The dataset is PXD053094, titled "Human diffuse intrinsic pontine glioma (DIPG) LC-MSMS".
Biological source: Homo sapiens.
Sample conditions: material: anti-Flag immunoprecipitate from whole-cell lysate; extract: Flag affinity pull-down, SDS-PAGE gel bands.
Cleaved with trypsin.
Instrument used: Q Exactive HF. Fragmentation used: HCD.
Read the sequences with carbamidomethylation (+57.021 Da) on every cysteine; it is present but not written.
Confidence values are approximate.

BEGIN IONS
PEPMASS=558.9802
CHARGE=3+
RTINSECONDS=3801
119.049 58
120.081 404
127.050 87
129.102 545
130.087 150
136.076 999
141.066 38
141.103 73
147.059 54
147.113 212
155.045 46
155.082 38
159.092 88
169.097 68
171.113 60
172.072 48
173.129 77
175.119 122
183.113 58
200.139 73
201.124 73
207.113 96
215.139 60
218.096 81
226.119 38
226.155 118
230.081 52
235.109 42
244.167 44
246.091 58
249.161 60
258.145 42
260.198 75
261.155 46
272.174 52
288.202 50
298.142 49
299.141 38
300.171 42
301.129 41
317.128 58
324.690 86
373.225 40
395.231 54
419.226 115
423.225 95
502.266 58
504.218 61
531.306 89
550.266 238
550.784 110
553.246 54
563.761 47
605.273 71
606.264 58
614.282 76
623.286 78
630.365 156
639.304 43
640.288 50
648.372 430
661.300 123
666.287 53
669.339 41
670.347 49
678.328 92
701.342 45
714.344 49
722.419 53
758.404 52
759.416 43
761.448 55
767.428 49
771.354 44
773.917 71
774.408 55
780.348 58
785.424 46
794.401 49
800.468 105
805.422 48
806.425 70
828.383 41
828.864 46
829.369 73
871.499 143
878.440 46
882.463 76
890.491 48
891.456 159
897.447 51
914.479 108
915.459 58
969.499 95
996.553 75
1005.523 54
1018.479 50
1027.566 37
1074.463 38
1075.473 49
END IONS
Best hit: IGLLDSEWIPVSFAK
Match probability: 90%
Elemental formula: C80H123N17O22 | Calculated mass: 1673.9029 Da | Precursor error: +9.5 ppm | Backbone bonds with an ion: 4 of 14 | Source protein: Amphoterin-induced protein 2 (AMIGO2, Q86SJ2) | Protein positions: 80-94 | Protein's organism: Homo sapiens | Measured neutral mass: 1673.919 Da | Order not fixed by the main ion series: I1-G2, L3-I9, P10-S12, F13-A14
Peak assignments: {"y1": 147.113, "y3^2": 183.113, "y6": 648.372, "y6^2": 324.690, "b2": 171.113, "y1-H2O": 129.102, "y1-NH3": 130.087, "y2-H2O": 200.139, "y2-NH3": 201.124, "y6-H2O": 630.365, "int. PVSFA": 502.266, "imm F": 120.081, "imm W": 159.092}